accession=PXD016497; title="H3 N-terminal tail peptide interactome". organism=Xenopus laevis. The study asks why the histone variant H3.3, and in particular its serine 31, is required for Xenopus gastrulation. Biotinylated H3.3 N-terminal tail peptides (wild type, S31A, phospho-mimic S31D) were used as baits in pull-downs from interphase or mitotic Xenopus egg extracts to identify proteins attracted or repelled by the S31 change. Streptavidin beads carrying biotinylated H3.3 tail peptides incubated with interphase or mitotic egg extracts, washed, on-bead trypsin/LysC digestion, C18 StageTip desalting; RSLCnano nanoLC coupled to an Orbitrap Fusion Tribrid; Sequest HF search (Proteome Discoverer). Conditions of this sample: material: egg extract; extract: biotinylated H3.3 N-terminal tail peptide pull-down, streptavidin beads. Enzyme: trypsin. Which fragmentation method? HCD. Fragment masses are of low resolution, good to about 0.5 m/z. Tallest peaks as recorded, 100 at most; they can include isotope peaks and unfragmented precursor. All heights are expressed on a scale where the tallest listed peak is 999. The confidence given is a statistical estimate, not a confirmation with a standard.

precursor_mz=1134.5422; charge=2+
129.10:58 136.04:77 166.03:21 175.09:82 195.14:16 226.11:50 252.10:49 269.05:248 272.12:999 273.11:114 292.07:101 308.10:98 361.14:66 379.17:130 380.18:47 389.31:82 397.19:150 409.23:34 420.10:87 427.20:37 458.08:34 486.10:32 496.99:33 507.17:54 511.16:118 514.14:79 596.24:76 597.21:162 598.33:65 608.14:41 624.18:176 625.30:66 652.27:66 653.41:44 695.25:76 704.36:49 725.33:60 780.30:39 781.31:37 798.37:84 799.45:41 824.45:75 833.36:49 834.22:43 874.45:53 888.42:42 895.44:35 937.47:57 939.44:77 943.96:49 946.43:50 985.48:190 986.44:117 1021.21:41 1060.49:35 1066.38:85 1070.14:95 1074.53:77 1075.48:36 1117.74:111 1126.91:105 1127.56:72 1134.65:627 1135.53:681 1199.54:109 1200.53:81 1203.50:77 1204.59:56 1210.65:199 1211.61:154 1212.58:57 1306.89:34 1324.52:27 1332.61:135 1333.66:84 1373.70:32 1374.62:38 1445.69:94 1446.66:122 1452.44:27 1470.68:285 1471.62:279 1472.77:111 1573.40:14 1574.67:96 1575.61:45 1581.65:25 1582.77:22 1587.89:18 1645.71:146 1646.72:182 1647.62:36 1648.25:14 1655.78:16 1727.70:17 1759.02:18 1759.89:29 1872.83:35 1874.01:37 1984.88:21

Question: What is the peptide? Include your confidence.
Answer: SYGAYQQPYPQPYQPLDPR (prob. 0.99)

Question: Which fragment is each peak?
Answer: y2 272.12, y12 1470.68, y12 13C 1471.62, y10 1210.65, y8 985.48, y5 597.21, y10 13C 1211.61, b4 379.17, y8 13C 986.44, b3 308.10, b7 798.37, y1 175.09, a5 514.14, immonium Y 136.04, a10 1127.56, b6-H2O 652.27, b4-H2O 361.14, y5 13C 598.33, y6 725.33, b4 13C 380.18, y7 888.42, b7 13C 799.45, b7-H2O 780.30, y15-NH3 13C 1874.01, y15-NH3 1872.83, b8 895.44, y11 1373.70, y13-NH3 1581.65, y13-NH3 13C 1582.77

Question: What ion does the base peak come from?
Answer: m/z 272.12 is identified as y2, representing the last 2 residues (PR), charge 1+.

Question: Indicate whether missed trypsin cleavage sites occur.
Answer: None present.

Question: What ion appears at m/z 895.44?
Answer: m/z 895.44 represents b8, namely the first 8 residues (SYGAYQQP), charge 1+.

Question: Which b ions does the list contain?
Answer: b3, b4, b7 and b8.